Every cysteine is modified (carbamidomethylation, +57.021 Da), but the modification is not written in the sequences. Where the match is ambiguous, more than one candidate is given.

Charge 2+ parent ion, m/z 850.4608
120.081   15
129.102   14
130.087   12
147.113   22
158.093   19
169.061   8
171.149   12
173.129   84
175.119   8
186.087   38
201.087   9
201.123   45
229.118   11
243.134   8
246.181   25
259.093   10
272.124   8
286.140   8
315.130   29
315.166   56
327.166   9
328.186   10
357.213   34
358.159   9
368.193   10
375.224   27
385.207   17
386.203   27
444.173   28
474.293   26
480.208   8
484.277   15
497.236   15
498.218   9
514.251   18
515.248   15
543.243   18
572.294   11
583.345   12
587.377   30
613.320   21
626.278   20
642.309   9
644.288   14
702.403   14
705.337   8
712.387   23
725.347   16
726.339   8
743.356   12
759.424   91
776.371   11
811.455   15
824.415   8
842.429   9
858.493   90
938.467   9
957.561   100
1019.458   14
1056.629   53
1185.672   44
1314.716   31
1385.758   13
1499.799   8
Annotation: 147.113 (y1 +K) | 246.181 (y2 +V) | 375.224 (y3 +E) | 474.293 (y4 +V) | 587.377 (y5 +L) | 702.403 (y6 +D) | 759.424 (y7 +G) | 858.493 (y8 +V) | 957.561 (y9 +V) | 1056.629 (y10 +V) | 1185.672 (y11 +E) | 1314.716 (y12 +E) | 1385.758 (y13 +A) | 1499.799 (y14 +N) | 201.123 (b2 +SI) | 315.166 (b3 +N) | 386.203 (b4 +A) | 515.248 (b5 +E) | 644.288 (b6 +E) | 743.356 (b7 +V) | 842.429 (b8 +V) | 129.102 (y1-H2O) | 130.087 (y1-NH3) | 357.213 (y3-H2O) | 368.193 (b4-H2O) | 497.236 (b5-H2O) | 498.218 (b5-NH3) | 626.278 (b6-H2O) | 725.347 (b7-H2O) | 824.415 (b8-H2O) | 173.129 (a2) | 158.093 (int NA-CO) | 186.087 (int NA) | 201.087 (int AE) | 229.118 (int EV) | 259.093 (int EE) | 272.124 (int VGD) | 286.140 (int GDL) | 315.130 (int NAE) | 328.186 (int EVV) | 358.159 (int EEV) | 385.207 (int VGDL) | 444.173 (int NAEE)
Hits:
1. SINAEEVVVGDLVEVK, 0.99
Formula: C74H126N18O27
Backbone bonds with an ion: 14 of 15
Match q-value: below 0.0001
Precursor neutral mass: 1698.907 Da
Residues whose order the peaks leave open: S1-I2

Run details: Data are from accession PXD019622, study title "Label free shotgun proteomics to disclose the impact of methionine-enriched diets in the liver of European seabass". This one is from Dicentrarchus labrax. Experimental condition: material: liver; time: 85 days of feeding. Proteins were subjected to digestion with trypsin. Tandem mass spectra were obtained on Q Exactive.